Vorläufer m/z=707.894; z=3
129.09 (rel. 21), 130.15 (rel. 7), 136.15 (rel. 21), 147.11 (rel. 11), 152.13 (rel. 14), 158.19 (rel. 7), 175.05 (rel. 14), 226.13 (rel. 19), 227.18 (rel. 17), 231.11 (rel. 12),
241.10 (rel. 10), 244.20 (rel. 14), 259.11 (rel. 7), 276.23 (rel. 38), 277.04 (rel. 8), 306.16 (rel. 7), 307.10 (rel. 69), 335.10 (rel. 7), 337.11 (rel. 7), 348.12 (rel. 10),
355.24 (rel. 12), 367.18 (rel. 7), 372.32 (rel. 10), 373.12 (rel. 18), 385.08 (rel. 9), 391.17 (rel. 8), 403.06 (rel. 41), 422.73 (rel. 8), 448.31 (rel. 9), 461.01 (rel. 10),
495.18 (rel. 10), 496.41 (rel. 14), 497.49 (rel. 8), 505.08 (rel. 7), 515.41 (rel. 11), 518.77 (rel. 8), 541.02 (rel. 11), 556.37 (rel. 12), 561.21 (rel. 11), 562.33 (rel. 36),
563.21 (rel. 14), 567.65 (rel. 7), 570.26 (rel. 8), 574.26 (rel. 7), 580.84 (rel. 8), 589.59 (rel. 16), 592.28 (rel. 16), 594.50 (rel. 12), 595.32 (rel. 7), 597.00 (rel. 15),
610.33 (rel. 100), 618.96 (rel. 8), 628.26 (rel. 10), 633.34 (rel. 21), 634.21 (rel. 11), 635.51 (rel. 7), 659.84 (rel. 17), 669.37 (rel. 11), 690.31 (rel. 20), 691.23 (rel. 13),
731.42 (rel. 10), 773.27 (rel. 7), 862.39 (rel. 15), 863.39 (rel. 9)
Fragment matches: y1 +R at 175.05 | y2 +T at 276.23 | y3 +D at 391.17 | y5 +GN at 562.33 | y6 +A at 633.34 | y8 2+ +GD at 403.06 | y9 +G at 862.39 | y10 2+ +E at 496.41 | b2 +EE at 259.11 | y1-NH3 at 158.19 | y9-H2O 2+ at 422.73 | b2-H2O at 241.10 | b10-H3PO4 2+ at 610.33 | a2 at 231.11 | y5 iso1 at 563.21 | y6 iso1 at 634.21 | y9 iso1 at 863.39
Peptide: EEENKS[Phospho]S[Phospho]S[Phospho]EGGDAGNDTR (confidence 98%)
Modified residues: phosphorylation on S6, phosphorylation on S7 and phosphorylation on S8
Calculated mass: 2120.6610 Da
Cleavages seen: 9 of 17
Organism: Mus musculus
Precursor neutral mass: 2120.660 Da

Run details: The sample material stems from Mus musculus. Source instrument: Orbitrap Fusion Lumos. MS2 resolution: low (0.5 m/z tolerance).